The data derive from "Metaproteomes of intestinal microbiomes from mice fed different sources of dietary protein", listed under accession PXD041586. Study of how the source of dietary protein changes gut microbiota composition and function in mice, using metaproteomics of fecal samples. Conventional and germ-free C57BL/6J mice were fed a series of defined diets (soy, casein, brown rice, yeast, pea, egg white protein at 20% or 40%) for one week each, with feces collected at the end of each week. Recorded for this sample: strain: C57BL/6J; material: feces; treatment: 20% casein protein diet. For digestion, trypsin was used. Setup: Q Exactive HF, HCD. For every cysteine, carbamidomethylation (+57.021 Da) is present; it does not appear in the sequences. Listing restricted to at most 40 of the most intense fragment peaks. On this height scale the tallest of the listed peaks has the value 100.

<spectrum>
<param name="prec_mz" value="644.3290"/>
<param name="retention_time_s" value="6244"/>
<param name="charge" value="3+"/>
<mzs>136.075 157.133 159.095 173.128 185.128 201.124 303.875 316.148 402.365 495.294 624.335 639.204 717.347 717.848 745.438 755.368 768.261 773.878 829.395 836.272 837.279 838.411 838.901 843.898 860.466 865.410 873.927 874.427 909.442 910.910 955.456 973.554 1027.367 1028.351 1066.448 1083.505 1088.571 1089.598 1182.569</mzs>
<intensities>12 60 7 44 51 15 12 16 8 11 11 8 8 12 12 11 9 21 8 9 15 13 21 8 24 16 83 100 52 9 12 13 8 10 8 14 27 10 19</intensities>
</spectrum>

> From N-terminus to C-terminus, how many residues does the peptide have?
Peptide length = 17 residues.

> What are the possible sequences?
LAAELNHVQEAMEGYKK
Probability correct: 99%

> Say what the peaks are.
136.075: imm Y
157.133: a2
185.128: b2
495.294: y4
624.335: y5
717.347: y12++
717.848: y12++ iso1
755.368: y6
773.878: y13++
829.395: y14-H2O++
838.411: y14++
865.410: y15-NH3++
873.927: y15++
874.427: y15++ iso1
909.442: y16++
955.456: y8
1083.505: y9
1182.569: y10

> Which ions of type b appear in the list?
b2.

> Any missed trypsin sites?
Yes, 1: after K16.